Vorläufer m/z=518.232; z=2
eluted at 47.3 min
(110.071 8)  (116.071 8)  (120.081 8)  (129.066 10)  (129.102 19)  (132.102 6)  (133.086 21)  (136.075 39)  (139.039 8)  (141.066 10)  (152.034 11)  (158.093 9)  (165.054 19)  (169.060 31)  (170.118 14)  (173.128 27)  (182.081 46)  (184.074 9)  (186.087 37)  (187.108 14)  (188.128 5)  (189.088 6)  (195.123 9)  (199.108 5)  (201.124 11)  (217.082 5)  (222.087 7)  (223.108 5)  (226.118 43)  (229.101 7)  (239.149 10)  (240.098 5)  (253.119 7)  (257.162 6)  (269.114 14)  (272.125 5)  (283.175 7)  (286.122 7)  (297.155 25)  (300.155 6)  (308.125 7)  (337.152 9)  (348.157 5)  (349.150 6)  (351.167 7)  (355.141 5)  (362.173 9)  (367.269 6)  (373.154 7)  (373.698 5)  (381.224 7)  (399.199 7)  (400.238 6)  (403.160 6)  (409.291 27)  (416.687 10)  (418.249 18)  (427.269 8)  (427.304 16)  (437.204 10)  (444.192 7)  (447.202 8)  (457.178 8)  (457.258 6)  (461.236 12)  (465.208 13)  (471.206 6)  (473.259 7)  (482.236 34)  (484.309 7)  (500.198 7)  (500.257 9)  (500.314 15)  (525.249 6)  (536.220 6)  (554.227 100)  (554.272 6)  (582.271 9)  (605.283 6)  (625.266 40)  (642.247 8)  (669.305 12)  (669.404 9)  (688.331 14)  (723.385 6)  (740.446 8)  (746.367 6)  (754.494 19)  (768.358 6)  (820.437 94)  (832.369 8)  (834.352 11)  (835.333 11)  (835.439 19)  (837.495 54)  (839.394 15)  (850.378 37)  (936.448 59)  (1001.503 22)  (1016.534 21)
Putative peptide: GQPQAPMGSY
P(correct): 99%
Runners-up: none
Modifications: none; Elemental formula: C44H66N12O15S; Bonds covered: 6 of 9; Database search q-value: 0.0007; From protein: Nuclear receptor coactivator 5 (NCOA5, Q9HCD5); Residues: 566-575; Observed mass: 1034.449 Da
Ions assigned: 136.075 Imm-Y, 158.093 a2, 169.060 b2-NH3, 182.081 y1, 186.087 b2, 269.114 y2, 286.122 internal PMG, 297.155 internal PQA, 308.125 y3-H2O, 373.154 internal PMGS, 457.178 y4, 465.208 b5-NH3, 482.236 b5, 525.249 internal PQAPM, 536.220 y5-H2O, 554.227 y5, 582.271 internal PQAPMG, 625.266 y6, 832.369 y8-H2O, 850.378 y8

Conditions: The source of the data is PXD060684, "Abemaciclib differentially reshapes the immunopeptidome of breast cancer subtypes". The analysed material came from Homo sapiens. Sample conditions: strain: CAMA-1; material: cell line; health: breast adenocarcinoma (HR+); treatment: abemaciclib. The samples were not digested with a protease. MS used: LTQ FT.